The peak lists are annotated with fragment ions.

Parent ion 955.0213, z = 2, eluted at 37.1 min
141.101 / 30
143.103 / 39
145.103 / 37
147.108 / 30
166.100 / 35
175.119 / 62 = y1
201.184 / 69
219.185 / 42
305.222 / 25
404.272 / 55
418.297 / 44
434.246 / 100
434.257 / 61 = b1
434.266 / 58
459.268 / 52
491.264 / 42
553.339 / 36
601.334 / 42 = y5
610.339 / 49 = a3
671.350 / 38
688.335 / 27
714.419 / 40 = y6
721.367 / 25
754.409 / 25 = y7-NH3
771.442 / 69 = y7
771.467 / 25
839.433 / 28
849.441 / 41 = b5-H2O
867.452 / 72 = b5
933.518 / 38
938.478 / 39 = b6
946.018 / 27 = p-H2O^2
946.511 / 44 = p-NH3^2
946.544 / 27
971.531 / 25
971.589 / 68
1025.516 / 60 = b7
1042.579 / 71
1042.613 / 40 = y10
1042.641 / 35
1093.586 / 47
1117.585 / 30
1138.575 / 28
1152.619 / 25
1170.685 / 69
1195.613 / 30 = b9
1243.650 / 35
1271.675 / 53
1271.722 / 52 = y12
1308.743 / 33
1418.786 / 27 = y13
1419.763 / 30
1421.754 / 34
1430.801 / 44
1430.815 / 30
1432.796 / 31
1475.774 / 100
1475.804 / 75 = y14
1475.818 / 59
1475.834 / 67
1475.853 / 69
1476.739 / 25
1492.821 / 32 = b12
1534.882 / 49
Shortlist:
* [+304.2054]-EGFTQASLGLLANQR [0.99]
PTMs: an iTRAQ 8-plex tag on the N-terminus; Formula: C76[13C]7H137N24[15N]O26; Calculated monoisotopic mass: 1908.0372 Da; Precursor mass error: -4.8 ppm; Matched intensity: 31%; Bonds covered: 11 of 14; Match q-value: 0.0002; Protein match: VPS50 subunit of EARP/GARPII complex (VPS50, A0ABI7WMN8)

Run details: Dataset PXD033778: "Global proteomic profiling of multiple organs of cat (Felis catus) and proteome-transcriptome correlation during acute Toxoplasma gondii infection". Species: Felis catus. Conditions of this sample: time: 7 days post-infection. Proteins were subjected to digestion with trypsin. Instrument for these spectra: TripleTOF 5600.